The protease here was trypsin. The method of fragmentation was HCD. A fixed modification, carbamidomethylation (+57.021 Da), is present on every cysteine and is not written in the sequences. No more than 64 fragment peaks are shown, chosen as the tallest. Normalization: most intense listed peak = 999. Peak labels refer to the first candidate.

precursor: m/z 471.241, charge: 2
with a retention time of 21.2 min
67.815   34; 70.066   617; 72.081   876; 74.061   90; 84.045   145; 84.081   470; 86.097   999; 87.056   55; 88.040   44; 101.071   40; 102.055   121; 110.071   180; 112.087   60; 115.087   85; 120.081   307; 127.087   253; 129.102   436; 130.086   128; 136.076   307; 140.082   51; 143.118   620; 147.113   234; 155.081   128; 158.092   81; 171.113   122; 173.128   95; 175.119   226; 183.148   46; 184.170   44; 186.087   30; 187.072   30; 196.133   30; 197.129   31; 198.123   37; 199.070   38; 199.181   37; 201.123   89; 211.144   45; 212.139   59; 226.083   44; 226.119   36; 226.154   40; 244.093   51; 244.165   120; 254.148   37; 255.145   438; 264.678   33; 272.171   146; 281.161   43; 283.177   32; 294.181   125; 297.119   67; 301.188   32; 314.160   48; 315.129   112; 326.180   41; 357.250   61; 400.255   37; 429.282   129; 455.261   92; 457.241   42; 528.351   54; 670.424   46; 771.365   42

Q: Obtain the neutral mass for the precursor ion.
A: 940.467 Da, found by subtracting 1.00728 from the m/z and multiplying the difference by 2.

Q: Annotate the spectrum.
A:
mz,ion
147.113,y1
294.181,y2
457.241,y3
771.365,y6
171.113,b2
129.102,y1-H2O
130.086,y1-NH3
143.118,a2
297.119,int. ENA-H2O
315.129,int. ENA
72.081,V immonium
84.045,E-H2O immonium
84.081,K-NH3 immonium
87.056,N immonium
102.055,E immonium
120.081,F immonium
136.076,Y immonium

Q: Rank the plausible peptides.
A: AVENAYFK
Confidence: very likely, 90%

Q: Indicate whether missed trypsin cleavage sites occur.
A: None present.

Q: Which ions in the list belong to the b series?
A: b2.